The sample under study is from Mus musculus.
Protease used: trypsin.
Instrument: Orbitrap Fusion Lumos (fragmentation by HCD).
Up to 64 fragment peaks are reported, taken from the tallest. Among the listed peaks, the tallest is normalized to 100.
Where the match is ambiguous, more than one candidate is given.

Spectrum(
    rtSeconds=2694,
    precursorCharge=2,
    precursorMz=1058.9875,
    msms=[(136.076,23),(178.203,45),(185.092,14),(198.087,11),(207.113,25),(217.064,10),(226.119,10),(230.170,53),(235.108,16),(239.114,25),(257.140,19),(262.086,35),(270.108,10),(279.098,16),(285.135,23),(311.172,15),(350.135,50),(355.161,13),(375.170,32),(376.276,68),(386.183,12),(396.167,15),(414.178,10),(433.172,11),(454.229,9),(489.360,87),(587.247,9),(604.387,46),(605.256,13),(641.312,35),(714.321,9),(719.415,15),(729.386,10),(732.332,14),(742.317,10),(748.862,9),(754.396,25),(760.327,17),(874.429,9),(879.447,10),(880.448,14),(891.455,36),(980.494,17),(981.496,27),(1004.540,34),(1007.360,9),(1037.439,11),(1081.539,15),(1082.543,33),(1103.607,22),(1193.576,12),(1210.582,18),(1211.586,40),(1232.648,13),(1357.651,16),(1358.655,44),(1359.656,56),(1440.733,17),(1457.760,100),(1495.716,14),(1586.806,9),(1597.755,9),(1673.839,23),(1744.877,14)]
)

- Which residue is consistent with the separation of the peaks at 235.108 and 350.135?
  The gap is 115.027, which matches aspartate (D), residue mass 115.027.

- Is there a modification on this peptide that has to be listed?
  Yes, it bears carbamidomethylation on C12 and a TMT 6/10/11-plex tag on K16.

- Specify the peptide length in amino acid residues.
  A total of 16 residues.

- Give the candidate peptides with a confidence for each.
  1. AYDATTHFETTC[Carbamidomethyl]DDIK[TMT6plex]: 0.99

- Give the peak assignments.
  y2 at 489.36; y1 at 376.28; intact tag at 230.17; b3 at 350.14; y3 at 604.39; a2 at 207.11; imm(Y) at 136.08; y8 at 1210.58; y6 at 980.49; b7 at 760.33; y9 at 1357.65; b2 at 235.11; y4 at 719.42; y7 at 1081.54; int. HFE-H2O at 396.17; a7 at 732.33; b6-H2O at 605.26; int. THF at 386.18; b7-H2O at 742.32; int. HFE at 414.18; y5 at 879.45

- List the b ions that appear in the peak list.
  b2, b3 and b7.

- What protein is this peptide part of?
  Rab GDP dissociation inhibitor beta (Gdi2, Q61598), residues 403 to 418.

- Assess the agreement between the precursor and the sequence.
  The deviation from the calculated m/z of 1058.9884 is -0.8 ppm.

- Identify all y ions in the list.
  y1, y2, y3, y4, y5, y6, y7, y8 and y9.